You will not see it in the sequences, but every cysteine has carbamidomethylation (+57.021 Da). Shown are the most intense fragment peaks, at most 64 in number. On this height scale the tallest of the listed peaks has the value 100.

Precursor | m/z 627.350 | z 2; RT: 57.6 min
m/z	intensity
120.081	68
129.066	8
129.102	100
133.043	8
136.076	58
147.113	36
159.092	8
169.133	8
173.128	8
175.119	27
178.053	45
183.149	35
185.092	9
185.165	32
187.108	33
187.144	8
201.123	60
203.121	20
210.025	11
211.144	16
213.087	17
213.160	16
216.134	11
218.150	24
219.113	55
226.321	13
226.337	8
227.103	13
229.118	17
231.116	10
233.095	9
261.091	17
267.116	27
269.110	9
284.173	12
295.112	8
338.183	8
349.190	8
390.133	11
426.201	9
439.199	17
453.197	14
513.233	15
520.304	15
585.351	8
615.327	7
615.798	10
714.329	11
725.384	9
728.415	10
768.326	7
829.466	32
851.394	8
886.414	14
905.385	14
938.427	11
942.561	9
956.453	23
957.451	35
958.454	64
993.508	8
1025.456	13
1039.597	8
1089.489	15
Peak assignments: 147.113 [y1]; 284.173 [y2]; 615.327 [y5]; 728.415 [y6]; 829.466 [y7]; 942.561 [y8]; 1039.597 [y9]; 520.304 [y9(2+)]; 129.102 [y1-H2O]; 187.108 [a2]
Sequences that fit: {"DVPLTLTMVHK": "90%"}
Modified residues: none
Chemical formula: C56H96N14O16S
Calculated mass: 1252.6849 Da
Matched intensity: 21%
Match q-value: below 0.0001
Measured neutral mass: 1252.685 Da

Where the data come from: Source organism: Rattus norvegicus. Experimental condition: strain: Brown Norway; material: visual cortex; treatment: orchiectomy. For digestion, trypsin was used. The instrument was Orbitrap Exploris 480.